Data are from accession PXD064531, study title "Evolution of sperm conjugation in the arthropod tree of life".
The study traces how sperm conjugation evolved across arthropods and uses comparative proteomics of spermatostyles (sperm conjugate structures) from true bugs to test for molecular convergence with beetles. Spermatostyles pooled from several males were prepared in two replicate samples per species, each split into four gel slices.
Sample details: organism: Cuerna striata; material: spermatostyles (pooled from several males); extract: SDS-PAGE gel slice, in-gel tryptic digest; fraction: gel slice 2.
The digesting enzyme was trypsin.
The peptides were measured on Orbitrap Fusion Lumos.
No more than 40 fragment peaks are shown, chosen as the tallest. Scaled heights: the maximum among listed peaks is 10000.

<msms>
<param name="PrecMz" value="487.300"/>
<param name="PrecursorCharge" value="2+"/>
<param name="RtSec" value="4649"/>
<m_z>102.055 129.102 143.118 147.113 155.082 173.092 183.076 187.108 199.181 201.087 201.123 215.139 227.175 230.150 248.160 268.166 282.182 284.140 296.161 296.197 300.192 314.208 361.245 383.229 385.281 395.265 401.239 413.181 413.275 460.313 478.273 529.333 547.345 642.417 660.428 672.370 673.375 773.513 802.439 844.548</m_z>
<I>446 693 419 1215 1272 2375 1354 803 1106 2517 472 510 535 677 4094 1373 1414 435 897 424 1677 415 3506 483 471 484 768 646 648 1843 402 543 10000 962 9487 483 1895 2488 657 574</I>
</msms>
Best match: EAILSVLTK, 0.99
Formula: C44H80N10O14 | Calculated mass: 972.5855 Da | Explained intensity: 85% | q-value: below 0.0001 | Stretches of unproven order: none
Interpreted peaks:
147.11  y1
248.16  y2
361.25  y3
460.31  y4
547.35  y5
660.43  y6
773.51  y7
844.55  y8
201.09  b2
129.10  y1-H2O
230.15  y2-H2O
529.33  y5-H2O
642.42  y6-H2O
183.08  b2-H2O
296.16  b3-H2O
102.06  a1
173.09  a2
187.11  int. SV
199.18  int. IL-CO
201.12  int. LS
215.14  int. LT
227.18  int. IL
282.18  int. LSV-H2O
296.20  int. ILS-H2O
300.19  int. LSV
314.21  int. ILS
401.24  int. SVLT
413.28  int. ILSV